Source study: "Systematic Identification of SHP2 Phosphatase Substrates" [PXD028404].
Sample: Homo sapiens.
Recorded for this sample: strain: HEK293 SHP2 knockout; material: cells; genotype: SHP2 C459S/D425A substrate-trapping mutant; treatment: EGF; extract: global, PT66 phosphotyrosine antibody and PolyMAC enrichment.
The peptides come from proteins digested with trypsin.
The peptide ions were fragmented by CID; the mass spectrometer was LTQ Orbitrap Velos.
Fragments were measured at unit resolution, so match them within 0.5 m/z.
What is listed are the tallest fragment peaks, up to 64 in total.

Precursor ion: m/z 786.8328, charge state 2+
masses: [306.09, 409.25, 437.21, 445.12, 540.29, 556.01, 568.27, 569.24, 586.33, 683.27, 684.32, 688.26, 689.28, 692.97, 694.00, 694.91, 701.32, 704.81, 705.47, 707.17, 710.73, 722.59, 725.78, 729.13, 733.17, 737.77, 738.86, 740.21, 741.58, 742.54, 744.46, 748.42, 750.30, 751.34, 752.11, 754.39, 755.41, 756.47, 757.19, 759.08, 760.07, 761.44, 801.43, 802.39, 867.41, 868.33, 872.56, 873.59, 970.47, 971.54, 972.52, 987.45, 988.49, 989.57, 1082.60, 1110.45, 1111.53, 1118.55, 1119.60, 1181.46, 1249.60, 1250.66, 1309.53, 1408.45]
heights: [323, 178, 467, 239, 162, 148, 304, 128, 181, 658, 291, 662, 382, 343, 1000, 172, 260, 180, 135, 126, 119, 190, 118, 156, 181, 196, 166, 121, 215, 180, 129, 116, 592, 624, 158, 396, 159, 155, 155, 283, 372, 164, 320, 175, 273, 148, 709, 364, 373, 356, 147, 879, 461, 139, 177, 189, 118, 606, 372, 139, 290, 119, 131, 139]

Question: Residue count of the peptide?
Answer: 13 residues long.

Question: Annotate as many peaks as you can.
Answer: 688.26 y5, 801.43 y6 +L, 872.56 y7 +A, 987.45 y8 +D, 1118.55 y9 +M, 1249.60 y10 +M, 694.00 y11(2+) +H, 722.59 y12(2+) +G, 586.33 b5, 701.32 b6 +D, 306.09 b3-H2O, 437.21 b4-H2O, 568.27 b5-H2O, 683.27 b6-H2O, 867.41 b8-H2O, 1110.45 b9-H2O, 1181.46 b10-H2O, 1309.53 b11-H2O, 569.24 b5-H2O iso1, 684.32 b6-H2O iso1, 689.28 y5 iso1, 802.39 y6 iso1, 868.33 b8-H2O iso1, 873.59 y7 iso1, 988.49 y8 iso1, 1111.53 b9-H2O iso1, 1119.60 y9 iso1, 1250.66 y10 iso1

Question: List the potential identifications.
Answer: EGHMMDALY[+79.9663]AQVK (near certain)

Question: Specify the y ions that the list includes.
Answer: y5, y6, y7, y8, y9, y10, y11 and y12.

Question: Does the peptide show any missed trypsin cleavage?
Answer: There are none.

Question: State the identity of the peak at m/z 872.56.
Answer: The m/z 872.56 peak is y7, meaning the last 7 residues (ALYAQVK), charge 1+.